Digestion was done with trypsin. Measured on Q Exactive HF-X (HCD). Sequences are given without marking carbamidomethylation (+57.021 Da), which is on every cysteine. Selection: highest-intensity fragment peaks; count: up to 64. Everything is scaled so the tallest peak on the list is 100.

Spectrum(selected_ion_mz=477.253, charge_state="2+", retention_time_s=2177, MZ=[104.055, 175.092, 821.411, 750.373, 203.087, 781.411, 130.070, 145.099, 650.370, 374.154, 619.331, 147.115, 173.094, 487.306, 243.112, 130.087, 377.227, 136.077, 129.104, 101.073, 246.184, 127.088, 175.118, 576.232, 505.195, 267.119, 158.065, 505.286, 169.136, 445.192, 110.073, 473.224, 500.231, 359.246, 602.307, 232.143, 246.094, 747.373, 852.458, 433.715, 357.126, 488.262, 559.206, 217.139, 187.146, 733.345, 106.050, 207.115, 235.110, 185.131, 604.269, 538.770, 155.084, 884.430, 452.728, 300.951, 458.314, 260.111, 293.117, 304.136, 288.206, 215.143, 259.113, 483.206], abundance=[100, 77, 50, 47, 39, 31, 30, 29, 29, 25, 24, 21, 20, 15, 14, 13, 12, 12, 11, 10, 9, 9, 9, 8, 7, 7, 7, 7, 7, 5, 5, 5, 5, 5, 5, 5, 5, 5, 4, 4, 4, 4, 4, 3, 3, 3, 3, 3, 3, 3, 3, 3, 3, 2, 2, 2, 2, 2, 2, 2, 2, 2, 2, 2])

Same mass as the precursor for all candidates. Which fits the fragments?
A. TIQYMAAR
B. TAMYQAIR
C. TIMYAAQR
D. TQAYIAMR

B
Matched b and y ions per candidate: 2 for A, 7 for B, 2 for C and 1 for D.

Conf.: secure, 99%
Assignments: y2 at 288.206, y3 at 359.246, y4 at 487.306, y5 at 650.370, y6 at 781.411, y7 at 852.458, b2 at 173.094, b3 at 304.136, b2-18 at 155.084, a2 at 145.099, Imm-Q at 101.073, Imm-M at 104.055, Imm-Y at 136.077